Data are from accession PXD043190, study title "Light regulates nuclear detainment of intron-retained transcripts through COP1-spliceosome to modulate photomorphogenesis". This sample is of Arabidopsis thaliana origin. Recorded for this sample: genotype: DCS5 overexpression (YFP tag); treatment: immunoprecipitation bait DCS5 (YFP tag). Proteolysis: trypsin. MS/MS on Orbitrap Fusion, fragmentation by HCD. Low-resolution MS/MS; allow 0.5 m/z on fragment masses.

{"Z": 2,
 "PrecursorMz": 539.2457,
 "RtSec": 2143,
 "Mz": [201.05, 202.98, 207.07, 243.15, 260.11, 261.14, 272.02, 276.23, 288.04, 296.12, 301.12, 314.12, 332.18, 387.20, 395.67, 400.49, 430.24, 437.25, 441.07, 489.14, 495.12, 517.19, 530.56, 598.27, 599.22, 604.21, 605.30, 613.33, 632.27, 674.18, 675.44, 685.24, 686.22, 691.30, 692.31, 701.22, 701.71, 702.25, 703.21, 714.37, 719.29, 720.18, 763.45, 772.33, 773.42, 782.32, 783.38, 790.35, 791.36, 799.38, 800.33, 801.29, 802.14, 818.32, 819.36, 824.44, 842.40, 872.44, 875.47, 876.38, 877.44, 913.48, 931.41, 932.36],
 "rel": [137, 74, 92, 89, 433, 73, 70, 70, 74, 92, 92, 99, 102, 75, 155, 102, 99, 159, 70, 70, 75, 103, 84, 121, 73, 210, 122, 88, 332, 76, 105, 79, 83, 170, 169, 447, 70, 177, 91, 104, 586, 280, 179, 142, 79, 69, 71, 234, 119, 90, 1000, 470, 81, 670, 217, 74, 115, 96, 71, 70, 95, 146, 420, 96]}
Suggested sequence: DSEYHSVIQ, 0.99
Mods: none; Calculated monoisotopic mass: 1076.4775 Da; Error: -0.6 ppm; Intensity explained: 59%; Cleavages seen: 7 of 8; Cleavage: one end was not made by the enzyme
Matched peaks: 260.11 [y2]; 875.47 [y7]; 202.98 [b2]; 332.18 [b3]; 495.12 [b4]; 632.27 [b5]; 719.29 [b6]; 818.32 [b7]; 931.41 [b8]; 243.15 [y2-NH3]; 314.12 [b3-H2O]; 701.22 [b6-H2O]; 800.33 [b7-H2O]; 913.48 [b8-H2O]; 604.21 [a5]; 691.30 [a6]; 790.35 [a7]; 720.18 [b6 iso1]; 801.29 [b7-H2O iso1]; 819.36 [b7 iso1]; 932.36 [b8 iso1]